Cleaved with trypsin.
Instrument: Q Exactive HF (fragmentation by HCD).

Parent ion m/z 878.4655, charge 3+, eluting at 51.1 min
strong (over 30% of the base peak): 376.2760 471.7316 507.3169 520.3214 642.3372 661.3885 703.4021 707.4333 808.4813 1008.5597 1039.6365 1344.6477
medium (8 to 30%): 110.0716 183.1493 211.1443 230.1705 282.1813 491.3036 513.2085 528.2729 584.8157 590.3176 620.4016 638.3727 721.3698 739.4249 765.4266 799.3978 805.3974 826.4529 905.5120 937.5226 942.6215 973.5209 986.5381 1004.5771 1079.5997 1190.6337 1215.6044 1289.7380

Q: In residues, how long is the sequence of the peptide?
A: The peptide is 19 residues long.

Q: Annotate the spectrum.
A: y1 +K[TMT6plex] = 376.28; y2 +M = 507.32; y3 +L = 620.40; y4 +S = 707.43; y5 +T = 808.48; y6 +E = 937.52; y7 +A = 1008.56; y8 +A = 1079.60; y10 +PL = 1289.74; b3 +[TMT6plex]-VTC[Carbamidomethyl] = 590.32; b4 +L = 703.40; b6 +PW = 986.54; b8 +ND = 1215.60; b9 +E = 1344.65; internal LP-CO = 183.15; internal LP = 211.14; internal PLA = 282.18; internal PWND = 513.21; cleaved tag = 230.17

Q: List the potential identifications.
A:
1. [TMT6plex]-VTC[Carbamidomethyl]LPWNDEPLAAETSLMK[TMT6plex]	very strong

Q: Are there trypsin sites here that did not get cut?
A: No missed cleavages.

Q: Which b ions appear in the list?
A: b3, b4, b6, b8 and b9.

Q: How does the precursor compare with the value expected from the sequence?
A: Calculated m/z 878.4622 implies an error of +3.8 ppm.